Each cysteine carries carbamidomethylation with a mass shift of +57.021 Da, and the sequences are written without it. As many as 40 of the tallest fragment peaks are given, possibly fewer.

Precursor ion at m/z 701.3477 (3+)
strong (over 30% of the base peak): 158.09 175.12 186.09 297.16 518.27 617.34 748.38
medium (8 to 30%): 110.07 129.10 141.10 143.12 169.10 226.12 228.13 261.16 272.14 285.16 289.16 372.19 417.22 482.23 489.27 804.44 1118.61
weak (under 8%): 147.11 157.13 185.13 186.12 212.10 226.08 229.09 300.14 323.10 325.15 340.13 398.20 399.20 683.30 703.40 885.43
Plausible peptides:
1. PAQTSDTLALNNQMVTQNR	0.99
Elemental formula: C85H144N28O32S
Matched intensity: 54%
Bonds covered: 10 of 18
Measured neutral mass: 2101.021 Da
Termini: one end was not made by the enzyme
Order not shown by the fragments: P1-A2, S5-A9, L10-Q13
Assignments: 175.12: y1 | 289.16: y2 | 417.22: y3 | 518.27: y4 | 617.34: y5 | 748.38: y6 | 169.10: b2 | 297.16: b3 | 398.20: b4 | 885.43: b9 | 158.09: y1-NH3 | 272.14: y2-NH3 | 683.30: b7-H2O | 141.10: a2 | 157.13: LA-CO internal | 185.13: LA internal | 228.13: LN internal | 229.09: NN internal

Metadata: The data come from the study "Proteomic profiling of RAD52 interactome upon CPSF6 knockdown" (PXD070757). The material is from Homo sapiens. Conditions of this sample: strain: HEK293T; material: cells; treatment: RAD52-FLAG bait; extract: anti-FLAG immunoprecipitation. Proteolytic enzyme: trypsin. Instrument = Q Exactive; fragmentation = HCD.